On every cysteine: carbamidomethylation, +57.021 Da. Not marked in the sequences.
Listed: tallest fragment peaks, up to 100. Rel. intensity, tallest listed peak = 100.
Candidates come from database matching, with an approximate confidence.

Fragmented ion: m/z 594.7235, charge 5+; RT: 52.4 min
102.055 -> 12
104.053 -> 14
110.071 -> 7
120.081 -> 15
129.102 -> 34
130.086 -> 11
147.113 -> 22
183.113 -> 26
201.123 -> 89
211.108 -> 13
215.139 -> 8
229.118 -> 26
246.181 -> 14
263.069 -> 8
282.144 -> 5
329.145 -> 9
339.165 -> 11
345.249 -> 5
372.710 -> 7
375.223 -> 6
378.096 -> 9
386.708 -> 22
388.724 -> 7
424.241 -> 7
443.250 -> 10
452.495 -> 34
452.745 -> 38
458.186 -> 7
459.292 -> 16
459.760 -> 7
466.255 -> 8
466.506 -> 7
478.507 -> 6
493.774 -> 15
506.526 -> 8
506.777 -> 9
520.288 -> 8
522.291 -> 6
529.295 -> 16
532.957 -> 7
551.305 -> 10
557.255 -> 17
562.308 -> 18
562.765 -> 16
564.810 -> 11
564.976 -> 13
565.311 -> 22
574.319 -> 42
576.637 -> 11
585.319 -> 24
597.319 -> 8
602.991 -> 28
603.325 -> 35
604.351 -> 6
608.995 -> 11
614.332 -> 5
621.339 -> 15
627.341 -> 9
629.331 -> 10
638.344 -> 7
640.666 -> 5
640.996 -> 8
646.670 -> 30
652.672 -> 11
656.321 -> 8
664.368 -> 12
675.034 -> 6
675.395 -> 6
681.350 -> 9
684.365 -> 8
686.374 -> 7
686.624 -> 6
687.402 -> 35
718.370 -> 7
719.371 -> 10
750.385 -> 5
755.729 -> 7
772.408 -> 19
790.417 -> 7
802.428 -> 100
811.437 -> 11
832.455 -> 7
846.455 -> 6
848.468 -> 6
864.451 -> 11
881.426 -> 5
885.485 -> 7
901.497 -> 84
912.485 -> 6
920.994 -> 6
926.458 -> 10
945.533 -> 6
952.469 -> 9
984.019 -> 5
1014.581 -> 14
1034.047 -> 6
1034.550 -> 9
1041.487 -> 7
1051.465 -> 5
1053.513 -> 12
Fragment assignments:
* 147.11 = y1 +K
* 246.18 = y2 +V
* 345.25 = y3 +V
* 459.29 = y4 +N
* 574.32 = y5 +D
* 687.40 = y6 +L
* 802.43 = y7 +D
* 901.50 = y8 +V
* 1014.58 = y9 +I
* 912.49 = y16 2+
* 1034.05 = y19 2+ +TAA
* 229.12 = b2 +EV
* 790.42 = b8
* 609.00 = b18 3+
* 652.67 = b19 3+ +M
* 129.10 = y1-H2O
* 130.09 = y1-NH3
* 211.11 = b2-H2O
* 282.14 = b3-H2O
* 339.17 = b4-H2O
* 772.41 = b8-H2O
* 386.71 = b8-H2O 2+
* 885.49 = b9-H2O
* 443.25 = b9-H2O 2+
* 493.77 = b10-H2O 2+
* 529.30 = b11-H2O 2+
* 564.81 = b12-H2O 2+
* 629.33 = b13-H2O 2+
* 102.06 = a1
* 201.12 = a2
* 215.14 = int(IT)
* 329.15 = int(DNV)
* 458.19 = int(DLDN)
* 520.29 = int(PHITA)
* 104.05 = immonium M
* 110.07 = immonium H
* 1034.55 = y19 2+ M+1
Interpretation: EVAGAKPHITAAEGKLHNMIVDLDNVVK
P(correct): 99%
Next best: none in contention
Modifications: none
Error: +0.2 ppm
Backbone bonds with an ion: 14 of 27
Protein: MICOS complex subunit MIC60 (IMMT, Q16891)
Position in protein: 316-343
Species: Homo sapiens
Residues whose order the peaks leave open: E1-V2, A3-H8, T10-A12, E13-N18

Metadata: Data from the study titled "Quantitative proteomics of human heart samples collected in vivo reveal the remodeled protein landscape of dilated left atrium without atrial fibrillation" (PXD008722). The sample analysed here came from Homo sapiens. Experimental condition: material: right atrium biopsy; clinical group: mitral valve regurgitation; fraction: 2. The digest was prepared with trypsin. Spectra were recorded on Q Exactive using HCD fragmentation.